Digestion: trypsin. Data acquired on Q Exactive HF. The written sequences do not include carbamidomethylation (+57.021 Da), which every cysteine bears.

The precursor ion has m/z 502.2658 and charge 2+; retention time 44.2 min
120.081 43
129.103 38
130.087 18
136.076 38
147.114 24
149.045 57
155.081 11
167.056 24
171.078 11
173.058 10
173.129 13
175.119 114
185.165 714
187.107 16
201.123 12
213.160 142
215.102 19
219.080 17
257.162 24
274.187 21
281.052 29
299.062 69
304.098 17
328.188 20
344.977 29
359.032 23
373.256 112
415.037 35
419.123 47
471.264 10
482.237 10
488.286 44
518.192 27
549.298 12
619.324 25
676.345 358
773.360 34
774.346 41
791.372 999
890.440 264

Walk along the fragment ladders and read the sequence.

The precursor ion at m/z 502.2658 carries charge 2+, so its neutral mass is 1002.517 Da.

y series (read from the C-terminus; start 19.018, water plus a proton):
y1 175.119: +156.101 = R
y2 274.187: +99.068 = V
y3 373.256: +99.069 = V
y4 488.286: +115.030 = D
y5 619.324: +131.038 = M
y6 676.345: +57.021 = G
y7 791.372: +115.027 = D
y8 890.440: +99.068 = V
The last y ion falls 113.08 short of MH+, which corresponds to L/I

Reading the b ions from the N-terminus, with a proton (1.007) as the start:
b2 213.160: +212.153 = a gap that may be L/I + V (this step gives no order)
b3 328.188: +115.028 = D

IVDGMDVVR matches; calculated mass 1002.517 Da. These steps cannot tell L from I.

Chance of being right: 99%
Fragment ions: y1 at 175.119, y2 at 274.187, y3 at 373.256, y4 at 488.286, y5 at 619.324, y6 at 676.345, y7 at 791.372, y8 at 890.440, b2 at 213.160, b3 at 328.188, y2-NH3 at 257.162, y7-H2O at 773.360, y7-NH3 at 774.346, a2 at 185.165, internal DG at 173.058, internal VD-CO at 187.107, internal VD at 215.102, internal DGM at 304.098, internal DGMD at 419.123